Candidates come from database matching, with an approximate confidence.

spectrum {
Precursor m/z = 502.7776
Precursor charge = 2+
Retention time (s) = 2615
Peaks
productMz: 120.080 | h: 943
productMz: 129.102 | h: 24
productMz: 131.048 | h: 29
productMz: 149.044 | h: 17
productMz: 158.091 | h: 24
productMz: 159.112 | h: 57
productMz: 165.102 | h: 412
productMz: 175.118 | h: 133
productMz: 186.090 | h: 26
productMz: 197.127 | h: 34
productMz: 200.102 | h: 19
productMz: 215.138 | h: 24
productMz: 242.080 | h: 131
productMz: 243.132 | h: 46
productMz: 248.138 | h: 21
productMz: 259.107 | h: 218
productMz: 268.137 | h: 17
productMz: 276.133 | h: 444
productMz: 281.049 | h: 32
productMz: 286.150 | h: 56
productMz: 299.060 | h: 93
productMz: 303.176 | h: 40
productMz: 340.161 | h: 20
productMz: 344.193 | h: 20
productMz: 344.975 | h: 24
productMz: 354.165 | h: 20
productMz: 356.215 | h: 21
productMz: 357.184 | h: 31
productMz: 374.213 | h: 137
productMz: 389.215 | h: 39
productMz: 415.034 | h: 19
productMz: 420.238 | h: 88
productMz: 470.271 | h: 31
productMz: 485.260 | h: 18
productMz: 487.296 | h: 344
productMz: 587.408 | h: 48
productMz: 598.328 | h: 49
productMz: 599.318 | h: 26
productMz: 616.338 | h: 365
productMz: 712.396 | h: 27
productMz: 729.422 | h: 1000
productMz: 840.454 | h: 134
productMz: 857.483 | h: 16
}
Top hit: FQLELAQR
Estimated confidence: almost certain
Formula: C45H73N13O13
Matched intensity: 80%
Organism: Homo sapiens
Order not shown by the fragments: none
Identified fragments: 120.080 (Imm-F), 158.091 (y1-NH3), 175.118 (y1), 200.102 (int AQ), 215.138 (int LE-CO), 243.132 (int LE), 248.138 (a2), 259.107 (b2-NH3), 276.133 (b2), 286.150 (y2-NH3), 303.176 (y2), 356.215 (int LEL), 357.184 (y3-NH3), 374.213 (y3), 389.215 (b3), 420.238 (y7-H2O++), 470.271 (y4-NH3), 487.296 (y4), 598.328 (y5-H2O), 616.338 (y5), 712.396 (y6-NH3), 729.422 (y6), 840.454 (y7-NH3), 857.483 (y7)

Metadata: The biological material was derived from Homo sapiens. The experiment used HCD for fragmentation.